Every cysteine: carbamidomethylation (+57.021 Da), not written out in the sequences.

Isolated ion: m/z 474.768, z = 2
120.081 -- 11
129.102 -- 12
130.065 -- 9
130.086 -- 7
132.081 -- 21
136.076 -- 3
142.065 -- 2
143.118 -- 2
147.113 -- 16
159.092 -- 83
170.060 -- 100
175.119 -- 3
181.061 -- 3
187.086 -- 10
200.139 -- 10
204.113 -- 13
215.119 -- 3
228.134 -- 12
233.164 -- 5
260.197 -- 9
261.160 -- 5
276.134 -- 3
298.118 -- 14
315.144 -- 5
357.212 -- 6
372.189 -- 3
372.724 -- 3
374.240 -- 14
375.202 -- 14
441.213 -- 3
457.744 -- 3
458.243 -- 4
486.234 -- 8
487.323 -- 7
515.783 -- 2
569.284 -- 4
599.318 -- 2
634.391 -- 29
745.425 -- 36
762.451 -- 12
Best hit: WQFINLK - firm, 99%
PTMs: none
Cleavages seen: 6 of 6
Protein: Leucine--tRNA ligase, cytoplasmic (lars1b, A0AC58IBG7)
Location: 221-227
Precursor neutral mass: 947.521 Da
Matched peaks: 147.113 y1 +K; 260.197 y2 +L; 374.240 y3 +N; 487.323 y4 +I; 634.391 y5 +F; 762.451 y6 +Q; 315.144 b2 +WQ; 129.102 y1-H2O; 130.086 y1-NH3; 357.212 y3-NH3; 745.425 y6-NH3; 298.118 b2-NH3; 200.139 int IN-CO; 228.134 int IN; 233.164 int FI-CO; 261.160 int FI; 276.134 int QF; 375.202 int FIN; 120.081 immonium F; 159.092 immonium W

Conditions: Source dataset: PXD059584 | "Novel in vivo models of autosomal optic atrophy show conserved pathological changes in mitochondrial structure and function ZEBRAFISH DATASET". Sample organism: Danio rerio. Recorded for this sample: material: larval heads. Protease: trypsin. Measurements were performed with Q Exactive as the instrument. Where isotope peaks gave a fragment's charge, it was converted to its singly charged m/z.